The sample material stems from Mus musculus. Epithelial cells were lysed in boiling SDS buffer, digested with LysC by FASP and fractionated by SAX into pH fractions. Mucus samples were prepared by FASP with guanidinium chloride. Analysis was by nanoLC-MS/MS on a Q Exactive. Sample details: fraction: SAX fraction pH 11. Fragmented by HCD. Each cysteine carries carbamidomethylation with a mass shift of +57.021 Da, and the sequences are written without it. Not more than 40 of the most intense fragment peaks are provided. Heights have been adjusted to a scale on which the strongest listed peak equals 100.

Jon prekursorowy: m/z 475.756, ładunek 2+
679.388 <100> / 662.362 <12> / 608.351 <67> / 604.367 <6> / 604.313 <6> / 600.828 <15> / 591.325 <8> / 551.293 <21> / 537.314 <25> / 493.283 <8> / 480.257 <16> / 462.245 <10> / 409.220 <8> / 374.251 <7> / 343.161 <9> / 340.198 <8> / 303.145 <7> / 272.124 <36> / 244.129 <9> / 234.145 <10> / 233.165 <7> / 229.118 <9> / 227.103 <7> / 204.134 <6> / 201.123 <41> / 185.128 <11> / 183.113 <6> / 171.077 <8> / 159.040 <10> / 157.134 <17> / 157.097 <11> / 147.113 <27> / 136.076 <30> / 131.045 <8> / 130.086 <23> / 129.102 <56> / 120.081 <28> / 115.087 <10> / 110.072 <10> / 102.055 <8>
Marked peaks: y1 = 147.11, y3 = 374.25, y4 = 537.31, y5 = 608.35, y6 = 679.39, y6^2 = 340.20, b1 = 159.04, b2 = 272.12, b3 = 343.16, y1-H2O = 129.10, y1-NH3 = 130.09, y2-NH3 = 201.12, y5-NH3 = 591.33, y6-NH3 = 662.36, a1 = 131.05, a2 = 244.13, int IA-CO = 157.13, int IA = 185.13, int AAYR = 462.25, immonium Y = 136.08
Proposed sequence: [+43.0058]-DIAAYRAK
P(correct): 0.85
Mods: carbamylation on the N-terminus
Calculated monoisotopic mass: 949.4981 Da
Share of listed intensity explained: 71%
Bond coverage: 6 of 7
Neutral mass: 949.497 Da
Order taken from the database: R6-A7